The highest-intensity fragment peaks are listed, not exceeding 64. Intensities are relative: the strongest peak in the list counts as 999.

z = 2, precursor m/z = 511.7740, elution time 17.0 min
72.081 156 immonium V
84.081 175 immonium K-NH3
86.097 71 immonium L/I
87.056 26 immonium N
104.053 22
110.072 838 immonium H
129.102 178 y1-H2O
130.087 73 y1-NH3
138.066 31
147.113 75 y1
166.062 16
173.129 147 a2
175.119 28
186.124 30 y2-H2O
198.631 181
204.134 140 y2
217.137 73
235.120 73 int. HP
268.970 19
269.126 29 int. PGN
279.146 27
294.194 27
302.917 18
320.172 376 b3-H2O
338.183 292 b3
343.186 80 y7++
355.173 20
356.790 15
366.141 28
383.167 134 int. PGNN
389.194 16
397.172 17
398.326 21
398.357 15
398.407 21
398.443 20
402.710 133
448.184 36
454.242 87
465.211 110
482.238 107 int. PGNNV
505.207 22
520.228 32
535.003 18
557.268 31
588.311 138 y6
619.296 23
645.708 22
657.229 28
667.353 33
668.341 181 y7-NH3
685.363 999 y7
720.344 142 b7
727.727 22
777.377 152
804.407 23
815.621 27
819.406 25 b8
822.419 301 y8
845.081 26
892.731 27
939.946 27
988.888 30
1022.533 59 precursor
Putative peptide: SIHPGNNVGK, firm, 99%
Mods: none
Molecular formula: C43H71N15O14
Backbone bonds with an ion: 6 of 9
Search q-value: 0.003
From protein: Large ribosomal subunit protein bL27 (rpmA, A0A0B7GYD3)
Protein positions: 44-53
Neutral mass: 1021.533 Da

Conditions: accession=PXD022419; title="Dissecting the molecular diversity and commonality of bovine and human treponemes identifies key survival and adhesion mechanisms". Conditions of this sample: organism: Treponema phagedenis; material: cell pellet. The digest was prepared with trypsin. Data were collected on Q Exactive.